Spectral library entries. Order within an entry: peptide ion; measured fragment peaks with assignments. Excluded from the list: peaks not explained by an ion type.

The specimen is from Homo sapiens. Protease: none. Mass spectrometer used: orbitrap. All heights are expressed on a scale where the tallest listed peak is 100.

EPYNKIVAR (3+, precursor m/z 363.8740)
[84.044,13.0] immonium E-H2O
[84.082,14.7] immonium K-NH3
[86.097,66.6] immonium L/I
[102.056,5.0] a1
[112.087,2.2] immonium R-NH3
[136.076,91.6] immonium Y
[143.118,2.4] int VA-CO
[171.112,4.5] int VA
[175.119,41.3] y1
[209.092,38.0] b2-H2O
[229.130,8.3] y2-NH3
[243.146,8.1] int NK
[246.156,47.6] y2
[250.118,4.2] int YN-CO
[261.123,2.2] int PY
[278.114,9.1] int YN
[285.192,3.4] y5-NH3++
[293.706,4.8] y5++
[328.197,2.4] y3-NH3
[345.225,100.0] y3
[406.209,2.6] int YNK
[458.311,45.4] y4
[486.199,3.9] b4-H2O
[586.406,12.9] y5
[614.290,4.2] b5-H2O
[683.418,10.4] y6-NH3
[700.446,21.1] y6
[727.373,8.5] b6-H2O
[846.480,21.9] y7-NH3
[863.509,12.9] y7
[960.560,8.5] y8
Estimated confidence: secure, 99%

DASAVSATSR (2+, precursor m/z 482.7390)
[72.082,20.0] immonium V
[74.061,19.9] immonium T
[88.040,6.1] a1
[112.088,2.3] immonium R-NH3
[159.077,56.1] a2
[161.092,2.8] int TS-CO
[171.076,2.2] int TS-H2O
[173.091,2.2] int AT
[175.120,11.7] y1
[187.072,34.9] b2
[187.107,4.1] int VS
[189.086,5.2] int TS
[256.093,28.5] b3-H2O
[274.104,15.6] b3
[327.130,29.3] b4-H2O
[345.142,10.9] b4
[363.196,5.7] y3
[434.237,15.4] y4
[521.267,100.0] y5
[620.334,74.6] y6
[691.375,31.9] y7
[778.405,38.6] y8
Estimated confidence: secure, 99%

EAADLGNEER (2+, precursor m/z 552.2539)
[84.045,2.0] immonium E-H2O
[86.097,14.8] immonium L/I
[88.040,1.1] immonium D
[102.056,4.2] a1
[112.088,1.0] immonium R-NH3
[115.087,1.2] int AA-CO
[143.082,1.6] int AA
[158.093,1.0] y1-NH3
[159.077,2.0] int AD-CO
[173.093,18.8] a2
[175.120,11.0] y1
[183.077,10.1] b2-H2O
[187.072,7.7] int AD
[201.088,15.3] b2
[201.123,6.4] int DL-CO
[229.118,3.0] int DL
[254.114,8.7] b3-H2O
[258.109,2.8] int AAD
[272.125,1.6] b3
[300.156,1.1] int ADL
[304.162,10.6] y2
[369.141,28.7] b4-H2O
[387.151,3.3] b4
[415.195,1.5] y3-H2O
[433.204,5.5] y3
[530.219,2.2] y4-NH3
[547.248,12.9] y4
[586.259,2.0] y5-H2O
[587.244,6.1] y5-NH3
[604.270,100.0] y5
[700.332,1.7] y6-NH3
[717.353,50.7] y6
[814.371,2.3] y7-H2O
[815.355,2.2] y7-NH3
[832.381,34.7] y7
[886.397,1.7] y8-NH3
[903.419,32.8] y8
Estimated confidence: secure, 99%

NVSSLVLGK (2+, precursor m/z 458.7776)
[72.082,39.9] immonium V
[84.081,4.7] immonium K-NH3
[86.097,27.0] immonium L/I
[87.056,8.3] a1
[129.103,11.5] y1-H2O
[147.113,4.9] y1
[171.113,3.7] int LG
[173.129,49.6] int SL-CO
[183.114,9.2] int SL-H2O
[186.124,100.0] a2
[187.108,5.3] y2-NH3
[201.124,20.7] int SL
[204.135,14.0] y2
[214.119,17.5] b2
[270.145,7.7] int SSL-H2O
[288.156,9.9] int SSL
[300.193,2.4] y3-NH3
[317.219,22.5] y3
[387.224,16.7] int VSSL
[416.287,9.5] y4
[529.369,3.7] y5
[616.404,7.5] y6
[703.436,62.2] y7
Estimated confidence: secure, 99%

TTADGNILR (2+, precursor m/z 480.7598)
[74.061,17.5] a1
[86.097,15.2] immonium L/I
[112.087,2.3] immonium R-NH3
[145.097,9.5] int TA-CO
[155.082,1.3] int TA-H2O
[159.077,6.5] int AD-CO
[173.093,7.7] int TA
[175.107,40.3] a2
[185.092,23.8] b2-H2O
[187.072,1.9] int AD
[203.103,25.8] b2
[256.129,7.6] b3-H2O
[271.176,1.4] y2-NH3
[288.203,5.5] y2
[401.289,3.5] y3
[515.331,3.2] y4
[572.352,46.7] y5
[670.349,2.1] y6-NH3
[687.379,51.4] y6
[740.409,2.2] y7-H2O
[741.393,2.7] y7-NH3
[758.416,100.0] y7
[859.461,8.8] y8
Estimated confidence: secure, 99%

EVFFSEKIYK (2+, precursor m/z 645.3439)
[102.055,3.6] a1
[120.081,66.8] immonium F
[129.103,15.8] y1-H2O
[130.087,6.6] y1-NH3
[136.076,6.3] immonium Y
[147.113,13.2] y1
[201.124,67.4] a2
[211.108,8.9] b2-H2O
[229.119,28.5] b2
[267.149,15.1] int FF-CO
[295.145,4.9] int FF
[310.177,15.6] y2
[345.177,4.3] int SEK
[358.177,8.8] b3-H2O
[376.187,6.6] b3
[423.260,6.4] y3
[458.261,3.9] int SEKI
[492.243,4.1] int FSEK
[505.245,3.2] b4-H2O
[511.218,4.1] int FFSE
[551.355,6.8] y4
[680.402,8.9] y5
[749.416,2.1] y6-H2O
[767.433,54.4] y6
[914.497,75.4] y7
[962.498,6.3] b8-H2O
[980.509,2.9] b8
[1043.561,3.8] y8-H2O
[1061.571,100.0] y8
[1160.626,8.3] y9
Estimated confidence: secure, 99%